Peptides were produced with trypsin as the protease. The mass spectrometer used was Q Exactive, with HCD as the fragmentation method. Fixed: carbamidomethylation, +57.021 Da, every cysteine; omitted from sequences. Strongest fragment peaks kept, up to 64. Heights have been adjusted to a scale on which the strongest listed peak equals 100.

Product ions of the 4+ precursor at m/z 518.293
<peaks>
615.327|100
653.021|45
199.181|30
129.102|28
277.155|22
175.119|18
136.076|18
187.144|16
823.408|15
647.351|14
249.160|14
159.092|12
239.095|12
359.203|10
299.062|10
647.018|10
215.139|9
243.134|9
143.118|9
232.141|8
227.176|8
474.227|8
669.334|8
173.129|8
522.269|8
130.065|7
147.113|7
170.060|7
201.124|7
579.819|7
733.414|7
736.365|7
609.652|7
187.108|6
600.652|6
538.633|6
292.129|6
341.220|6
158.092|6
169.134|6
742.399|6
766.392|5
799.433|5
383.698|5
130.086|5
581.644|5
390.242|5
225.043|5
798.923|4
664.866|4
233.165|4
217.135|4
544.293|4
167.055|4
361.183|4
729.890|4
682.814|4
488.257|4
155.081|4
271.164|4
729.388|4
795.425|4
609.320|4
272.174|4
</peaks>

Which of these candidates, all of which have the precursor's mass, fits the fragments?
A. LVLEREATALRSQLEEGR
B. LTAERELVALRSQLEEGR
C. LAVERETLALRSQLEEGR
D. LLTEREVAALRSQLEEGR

Final answer: D, LLTEREVAALRSQLEEGR. b and y ions with a match: 6 for A, 7 for B, 7 for C and 13 for D.

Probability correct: 90%
Annotation: [(158.092, "y1-NH3"), (175.119, "y1"), (199.181, "a2"), (227.176, "b2"), (232.141, "y2"), (361.183, "y3"), (538.633, "y14³⁺"), (544.293, "y9²⁺"), (579.819, "y10²⁺"), (581.644, "y15³⁺"), (615.327, "y11²⁺"), (653.021, "y17³⁺"), (664.866, "y12²⁺"), (729.388, "y13²⁺"), (729.890, "y13²⁺ 13C"), (742.399, "b6"), (798.923, "y14-NH3²⁺")]